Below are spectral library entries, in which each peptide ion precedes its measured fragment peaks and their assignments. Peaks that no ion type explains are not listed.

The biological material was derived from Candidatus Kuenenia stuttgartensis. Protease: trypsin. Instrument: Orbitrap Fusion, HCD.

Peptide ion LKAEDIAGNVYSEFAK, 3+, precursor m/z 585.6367
120.082,10 "imm(F)"
129.103,21 "y1-H2O"
136.077,22 "imm(Y)"
147.114,10 "y1"
172.073,13 "GN internal"
218.151,10 "y2"
242.188,5 "b2"
316.116,7 "AED internal"
364.152,9 "SEF internal"
365.220,19 "y3"
494.264,10 "y4"
557.296,18 "b5"
581.296,61 "y5"
652.370,5 "b6-H2O"
670.381,21 "b6"
741.419,10 "b7"
744.361,100 "y6"
798.440,12 "b8"
843.430,15 "y7"
912.484,37 "b9"
997.468,10 "y9-NH3"
1011.552,7 "b10"
1014.495,11 "y9"
Certainty: very strong, 99%